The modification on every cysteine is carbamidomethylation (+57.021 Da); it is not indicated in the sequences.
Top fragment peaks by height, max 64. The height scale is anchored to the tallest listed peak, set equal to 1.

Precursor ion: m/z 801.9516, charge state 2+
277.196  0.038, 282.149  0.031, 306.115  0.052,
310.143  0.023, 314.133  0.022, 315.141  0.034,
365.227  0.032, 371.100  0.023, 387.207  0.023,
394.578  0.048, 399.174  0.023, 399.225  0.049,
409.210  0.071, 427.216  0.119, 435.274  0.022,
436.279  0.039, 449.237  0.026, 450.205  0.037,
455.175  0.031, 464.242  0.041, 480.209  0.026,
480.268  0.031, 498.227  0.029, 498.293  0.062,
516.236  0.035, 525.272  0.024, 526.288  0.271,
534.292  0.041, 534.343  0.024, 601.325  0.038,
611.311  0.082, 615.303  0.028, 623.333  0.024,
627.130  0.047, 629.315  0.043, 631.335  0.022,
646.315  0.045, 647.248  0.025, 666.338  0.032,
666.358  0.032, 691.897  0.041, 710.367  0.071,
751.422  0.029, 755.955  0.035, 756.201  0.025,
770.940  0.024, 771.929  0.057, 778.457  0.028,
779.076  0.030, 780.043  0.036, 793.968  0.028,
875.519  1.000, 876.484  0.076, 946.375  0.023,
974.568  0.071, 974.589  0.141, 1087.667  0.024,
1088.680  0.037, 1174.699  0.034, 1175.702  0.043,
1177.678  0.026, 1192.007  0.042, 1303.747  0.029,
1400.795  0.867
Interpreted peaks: 435.274 -> y3 +FLR; 534.343 -> y4 +V; 778.457 -> y6 +LM; 875.519 -> y7 +P; 974.589 -> y8 +V; 1087.667 -> y9 +L; 1174.699 -> y10 +S; 1303.747 -> y11 +E; 1400.795 -> y12 +P; 751.422 -> y13^2 +T; 516.236 -> b5; 629.315 -> b6 +L; 691.897 -> y12-H2O^2; 282.149 -> b3-H2O; 498.227 -> b5-H2O; 611.311 -> b6-H2O; 710.367 -> b7-H2O; 314.133 -> PES internal; 427.216 -> PESL internal; 526.288 -> PESLV internal; 1175.702 -> y10 isotope
Peptide: TTPESLVPLMVFLR, probability 0.99
Calculated mass: 1601.8851 Da | Matched intensity: 65% | Backbone bonds with an ion: 10 of 13 | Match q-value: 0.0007

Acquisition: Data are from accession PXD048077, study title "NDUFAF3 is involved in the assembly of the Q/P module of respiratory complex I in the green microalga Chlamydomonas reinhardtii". Sample origin: Chlamydomonas reinhardtii. The digest was prepared with trypsin. Acquisition instrument: Q Exactive.